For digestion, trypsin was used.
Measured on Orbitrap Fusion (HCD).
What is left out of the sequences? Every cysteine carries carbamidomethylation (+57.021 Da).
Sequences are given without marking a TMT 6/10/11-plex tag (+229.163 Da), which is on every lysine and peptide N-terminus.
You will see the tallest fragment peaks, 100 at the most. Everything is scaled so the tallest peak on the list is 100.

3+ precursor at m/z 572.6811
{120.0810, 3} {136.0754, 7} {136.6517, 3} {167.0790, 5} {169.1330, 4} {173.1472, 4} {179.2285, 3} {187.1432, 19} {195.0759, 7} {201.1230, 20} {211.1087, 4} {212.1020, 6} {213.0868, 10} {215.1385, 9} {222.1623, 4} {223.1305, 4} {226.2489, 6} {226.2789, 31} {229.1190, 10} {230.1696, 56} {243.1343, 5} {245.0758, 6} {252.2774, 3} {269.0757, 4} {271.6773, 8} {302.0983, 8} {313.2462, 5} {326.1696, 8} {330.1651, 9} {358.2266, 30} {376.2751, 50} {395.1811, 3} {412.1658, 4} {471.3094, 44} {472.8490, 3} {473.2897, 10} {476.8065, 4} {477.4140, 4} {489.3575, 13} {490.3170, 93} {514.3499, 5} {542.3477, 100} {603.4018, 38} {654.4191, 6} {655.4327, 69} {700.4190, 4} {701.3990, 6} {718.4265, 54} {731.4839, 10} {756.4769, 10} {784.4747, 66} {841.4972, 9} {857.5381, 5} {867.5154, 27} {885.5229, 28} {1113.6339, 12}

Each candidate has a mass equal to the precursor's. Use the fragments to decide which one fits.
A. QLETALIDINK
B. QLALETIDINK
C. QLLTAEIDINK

B: QLALETIDINK. Totals of matched b and y ions: 9 for A, 11 for B and 9 for C.

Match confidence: 0.99
Fragment annotation:
187.1432 internal-TI-CO
201.1230 internal-ID-CO
215.1385 internal-TI
229.1190 internal-ID
230.1696 tag ion
243.1343 internal-LE
330.1651 internal-TID
358.2266 b1
376.2751 y1
471.3094 b2
473.2897 y2-NH3
490.3170 y2
514.3499 a3
542.3477 b3
603.4018 y3
655.4327 b4
700.4190 y4-H2O
701.3990 y4-NH3
718.4265 y4
756.4769 a5
784.4747 b5
867.5154 b6-H2O
885.5229 b6
1113.6339 b8